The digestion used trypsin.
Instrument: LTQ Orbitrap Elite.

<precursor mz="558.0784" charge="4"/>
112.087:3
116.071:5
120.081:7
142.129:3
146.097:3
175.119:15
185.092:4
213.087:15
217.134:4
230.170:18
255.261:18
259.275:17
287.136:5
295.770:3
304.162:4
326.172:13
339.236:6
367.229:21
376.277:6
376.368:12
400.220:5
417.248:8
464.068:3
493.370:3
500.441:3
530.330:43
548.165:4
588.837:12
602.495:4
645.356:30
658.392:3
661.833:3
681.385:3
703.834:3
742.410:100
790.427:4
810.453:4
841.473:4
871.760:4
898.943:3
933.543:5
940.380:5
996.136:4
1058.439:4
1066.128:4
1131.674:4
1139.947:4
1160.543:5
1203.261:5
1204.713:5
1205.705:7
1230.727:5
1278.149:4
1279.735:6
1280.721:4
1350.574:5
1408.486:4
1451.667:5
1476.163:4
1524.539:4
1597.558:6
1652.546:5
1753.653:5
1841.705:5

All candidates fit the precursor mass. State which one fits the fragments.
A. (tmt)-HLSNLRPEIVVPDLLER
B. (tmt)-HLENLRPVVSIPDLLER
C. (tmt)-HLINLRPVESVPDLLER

A, peptide (tmt)-HLSNLRPEIVVPDLLER. Ion types: b and y; matched: 11 for A, 7 for B and 8 for C.

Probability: 99%
Assigned peaks: imm R-NH3 112.087, y1 175.119, internal-PD-CO 185.092, internal-PD 213.087, cleaved tag 230.170, y2-NH3 287.136, y2 304.162, internal-PDL 326.172, a1 339.236, b1 367.229, y3-NH3 400.220, y3 417.248, y4 530.330, b8^2 588.837, y5 645.356, b4 681.385, y6 742.410, y7 841.473, b6-NH3 933.543, y11 1279.735